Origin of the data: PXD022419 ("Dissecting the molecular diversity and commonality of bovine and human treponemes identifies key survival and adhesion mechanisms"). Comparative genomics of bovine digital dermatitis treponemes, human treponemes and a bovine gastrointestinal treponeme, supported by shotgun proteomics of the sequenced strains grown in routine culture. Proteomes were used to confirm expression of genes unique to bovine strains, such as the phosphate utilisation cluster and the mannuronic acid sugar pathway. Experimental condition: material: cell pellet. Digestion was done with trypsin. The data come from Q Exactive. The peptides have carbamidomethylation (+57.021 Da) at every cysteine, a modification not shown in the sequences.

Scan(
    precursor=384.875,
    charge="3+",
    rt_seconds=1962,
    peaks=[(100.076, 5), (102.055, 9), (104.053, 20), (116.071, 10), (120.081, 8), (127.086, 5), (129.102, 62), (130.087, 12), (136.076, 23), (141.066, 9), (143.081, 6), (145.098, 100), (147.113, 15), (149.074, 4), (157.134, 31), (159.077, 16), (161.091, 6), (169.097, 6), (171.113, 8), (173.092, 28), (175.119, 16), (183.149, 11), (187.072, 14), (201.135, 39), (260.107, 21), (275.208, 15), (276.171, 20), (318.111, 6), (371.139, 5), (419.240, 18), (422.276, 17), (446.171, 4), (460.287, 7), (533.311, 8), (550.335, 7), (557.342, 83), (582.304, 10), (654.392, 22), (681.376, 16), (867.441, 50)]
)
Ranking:
1) TAIGEMQFKK	confident
Modified residues: none; Monoisotopic mass: 1151.6009 Da; Cleavages seen: 7 of 9; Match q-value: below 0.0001; Observed mass: 1151.603 Da
Ions assigned: 102.055: imm E; 104.053: imm M; 120.081: imm F; 129.102: y1-H2O; 130.087: y1-NH3; 145.098: a2; 147.113: y1; 173.092: b2; 275.208: y2; 318.111: internal GEM; 422.276: y3; 446.171: internal GEMQ; 533.311: y4-NH3; 550.335: y4; 681.376: y5; 867.441: y7